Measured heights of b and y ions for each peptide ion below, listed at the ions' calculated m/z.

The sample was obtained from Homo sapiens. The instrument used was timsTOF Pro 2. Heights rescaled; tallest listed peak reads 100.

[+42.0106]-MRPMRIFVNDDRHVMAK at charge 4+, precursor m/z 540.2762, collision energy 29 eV
651.826,"100" b10 2+
709.339,"68" b11 2+
714.354,"58" b5
787.390,"55" b12 2+
371.213,"52" y6 2+
357.681,"52" b5 2+
349.190,"47" y3
666.330,"45" y11 2+
594.312,"41" b9 2+
486.240,"41" y8 2+
537.291,"41" b8 2+
856.446,"40" y7
585.318,"40" y5
428.727,"38" y7 2+
427.212,"35" b3
448.259,"34" y4
330.159,"32" b2
1085.516,"29" y9
1184.584,"4" y10

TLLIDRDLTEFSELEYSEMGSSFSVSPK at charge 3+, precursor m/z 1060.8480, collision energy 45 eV
1405.630,"100" y13
1155.535,"80" y11
703.319,"50" y13 2+
1242.567,"45" y12
838.430,"42" y8
895.452,"41" y9
517.298,"38" y5
1078.026,"29" b18 2+
1170.636,"24" b10
751.398,"17" y7
1483.702,"7" y26 2+
414.235,"6" b7 2+
1404.737,"6" b12

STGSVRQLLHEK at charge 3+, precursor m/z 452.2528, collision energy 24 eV
583.836,"100" y10 2+
634.359,"43" y11 2+
413.214,"26" y3
511.809,"24" y8 2+
555.325,"20" y9 2+
276.155,"14" y2
526.298,"14" y4
942.537,"10" b9

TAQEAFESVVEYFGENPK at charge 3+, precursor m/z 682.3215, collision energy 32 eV
1082.515,"100" y9
963.442,"86" b9
544.273,"81" y5
983.447,"73" y8
648.299,"71" b6
854.404,"71" y7
541.761,"69" y9 2+
691.341,"59" y6
358.208,"48" y3
501.230,"44" b5
487.251,"40" y4
244.166,"37" y2
1062.510,"36" b10
777.341,"31" b7
346.174,"30" y6 2+
864.373,"26" b8
430.193,"23" b4
1181.584,"22" y10
1191.553,"9" b11

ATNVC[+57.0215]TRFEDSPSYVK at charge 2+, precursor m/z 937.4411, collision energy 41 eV
593.329,"100" y5
680.361,"80" y6
795.388,"78" y7
1194.521,"68" b10
1465.638,"46" b13

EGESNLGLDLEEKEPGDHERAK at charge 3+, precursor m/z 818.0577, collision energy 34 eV
1133.551,"100" y20 2+
812.401,"94" y7
826.897,"89" y14 2+
455.230,"75" y8 2+
1025.514,"66" y18 2+
403.146,"65" b4
1166.591,"61" y10
800.378,"56" b8
772.360,"55" b14 2+
968.492,"54" y17 2+
1069.030,"54" y19 2+
712.842,"52" y12 2+
909.454,"51" y8
769.384,"47" y13 2+
630.273,"46" b6
911.950,"38" y16 2+
1028.490,"21" b10
316.114,"12" b3

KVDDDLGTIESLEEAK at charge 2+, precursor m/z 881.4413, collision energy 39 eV
458.225,"100" b4
805.394,"62" y7
573.251,"49" b5
743.357,"46" b7
1189.631,"46" y11
343.198,"44" b3
844.405,"44" b8
347.193,"38" y3
676.351,"29" y6
918.478,"28" y8
957.489,"28" b9
686.336,"27" b6
1019.526,"23" y9
1076.547,"20" y10
1086.531,"19" b10
1304.658,"18" y12

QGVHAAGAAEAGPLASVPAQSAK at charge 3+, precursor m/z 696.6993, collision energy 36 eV
787.431,"100" y8
486.280,"81" y10 2+
534.806,"80" y11 2+
382.196,"72" b9 2+
559.273,"63" b13 2+
902.471,"61" y20 2+
493.252,"58" b5
601.330,"46" y6
858.468,"45" y9
763.385,"43" b9
1125.626,"43" y12
963.464,"39" b11
564.289,"39" b6
504.278,"38" y5
892.427,"34" b10
621.310,"34" b7
1196.663,"33" y13
1068.605,"28" y11
1020.486,"26" b12

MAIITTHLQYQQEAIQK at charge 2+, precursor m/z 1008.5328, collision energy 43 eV
1172.613,"100" b10
203.085,"94" b2
1248.658,"92" y10
1135.574,"90" y9
1009.550,"87" b9
1007.516,"64" y8

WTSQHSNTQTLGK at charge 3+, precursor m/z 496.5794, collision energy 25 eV
651.326,"100" y12 2+
600.802,"86" y11 2+
671.313,"49" b12 2+
761.415,"46" y7
642.802,"43" b11 2+
381.211,"39" y7 2+
418.266,"39" y4
557.286,"38" y10 2+
375.166,"37" b3
546.325,"36" y5
586.260,"36" b10 2+
493.257,"34" y9 2+
204.134,"34" y2
647.372,"34" y6
503.225,"32" b4
317.218,"31" y3
848.447,"15" y8
985.506,"7" y9
1171.513,"4" b10

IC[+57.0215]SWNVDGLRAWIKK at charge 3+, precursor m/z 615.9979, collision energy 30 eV
786.936,"100" y13 2+
866.951,"49" y14 2+
650.380,"18" y11 2+
274.122,"15" b2
743.420,"14" y12 2+
486.311,"10" y8 2+
361.154,"8" b3
786.393,"5" b13 2+
388.292,"5" y3
661.276,"5" b5
593.359,"4" y10 2+
875.372,"4" b7
543.825,"4" y9 2+
801.509,"4" y6
729.851,"4" b12 2+
760.345,"4" b6
850.440,"4" b14 2+
401.258,"4" y6 2+
971.615,"4" y8
1458.695,"3" b12
1299.753,"3" y11
932.393,"3" b8
645.408,"2" y5
574.371,"2" y4
275.208,"1" y2
1185.710,"1" y10
1086.642,"1" y9